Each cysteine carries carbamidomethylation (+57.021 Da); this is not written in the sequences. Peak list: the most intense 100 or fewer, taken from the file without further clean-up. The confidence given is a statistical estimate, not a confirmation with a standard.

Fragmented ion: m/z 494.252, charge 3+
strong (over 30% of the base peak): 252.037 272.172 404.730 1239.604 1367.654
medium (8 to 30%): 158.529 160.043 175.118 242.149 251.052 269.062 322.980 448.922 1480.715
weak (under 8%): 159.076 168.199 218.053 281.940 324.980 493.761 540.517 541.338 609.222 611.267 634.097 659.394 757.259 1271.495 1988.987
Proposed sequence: IQANMDPKHRDR (prob. 90%)
Monoisotopic mass: 1479.7365 Da | Explained intensity: 42% | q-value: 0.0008 | Taxon: Escherichia coli | Observed mass: 1479.734 Da | Residues whose order the peaks leave open: A3-D6, P7-D11
Fragment assignments:
175.118 y1
404.730 y6^2
1239.604 y10
1367.654 y11
242.149 b2

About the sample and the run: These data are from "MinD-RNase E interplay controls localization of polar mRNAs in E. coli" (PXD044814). Species: Escherichia coli. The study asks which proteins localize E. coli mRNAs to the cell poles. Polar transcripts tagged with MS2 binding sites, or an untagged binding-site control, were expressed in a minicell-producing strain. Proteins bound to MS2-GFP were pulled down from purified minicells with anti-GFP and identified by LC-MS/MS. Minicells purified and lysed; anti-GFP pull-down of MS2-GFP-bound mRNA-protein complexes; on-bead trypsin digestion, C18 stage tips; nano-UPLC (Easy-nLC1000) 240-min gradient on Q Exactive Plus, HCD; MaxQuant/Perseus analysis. Sample details: strain: chi1488 (minicell-producing); material: minicells (cell poles); extract: anti-GFP pull-down of MS2-GFP-bound RNA, on-bead tryptic digest. Digest: trypsin. Which instrument? Q Exactive Plus. Charge deconvolution was applied to those fragments whose charge was readable.